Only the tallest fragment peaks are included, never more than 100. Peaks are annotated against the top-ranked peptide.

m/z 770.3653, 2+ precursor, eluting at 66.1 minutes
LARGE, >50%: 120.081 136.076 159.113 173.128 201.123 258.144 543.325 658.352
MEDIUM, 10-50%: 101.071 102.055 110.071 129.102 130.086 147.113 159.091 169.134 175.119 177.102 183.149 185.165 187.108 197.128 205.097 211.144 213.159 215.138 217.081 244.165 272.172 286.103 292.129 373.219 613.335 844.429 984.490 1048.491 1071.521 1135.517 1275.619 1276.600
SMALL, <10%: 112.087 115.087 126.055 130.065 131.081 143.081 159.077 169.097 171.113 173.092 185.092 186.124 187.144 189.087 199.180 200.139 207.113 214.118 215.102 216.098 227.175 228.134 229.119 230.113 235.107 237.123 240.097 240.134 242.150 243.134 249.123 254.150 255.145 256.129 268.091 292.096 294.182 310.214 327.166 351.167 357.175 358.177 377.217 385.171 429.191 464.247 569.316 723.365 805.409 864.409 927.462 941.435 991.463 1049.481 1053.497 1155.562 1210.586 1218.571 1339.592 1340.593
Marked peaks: 175.119 [y1 +R] | 272.172 [y2 +P] | 373.219 [y3 +T] | 543.325 [y5 +GL] | 658.352 [y6 +N(+0.98)] | 844.429 [y7 +W] | 991.463 [y8 +M(+15.99)] | 1048.491 [y9 +G] | 1135.517 [y10 +S] | 201.123 [b2 +SL] | 258.144 [b3 +G] | 255.145 [y2-NH3] | 927.462 [y8-CH4SO] | 984.490 [y9-CH4SO] | 1071.521 [y10-CH4SO] | 1275.619 [y12-CH4SO] | 240.134 [b3-H2O] | 173.128 [a2] | 171.113 [int(LG)] | 177.102 [int(GF-CO)] | 187.144 [int(LT-CO)] | 197.128 [int(LT-H2O)] | 205.097 [int(GF)] | 207.113 [int(FS-CO)] | 215.138 [int(LT)] | 235.107 [int(FS)] | 292.096 [int(SGM(+15.99))] | 292.129 [int(GFS)] | 112.087 [imm(R-NH3)] | 120.081 [imm(F)] | 159.091 [imm(W)]
First choice: SLGFSGM(+15.99)WN(+0.98)GLTPR
Certainty: almost certain
Could also be: -
Modifications: oxidation on M7 and deamidation on N9 | Formula: C68H102N18O21S | Precursor mass error: -1.8 ppm | Source protein: Phosphate carrier protein, mitochondrial (Mpcp2, Q9XZE4) | Protein positions: 302-315 | Measured neutral mass: 1538.716 Da

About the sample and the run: Biological source: Drosophila melanogaster. The protease used was trypsin. Instrument used: Q Exactive. Fragmentation used: HCD.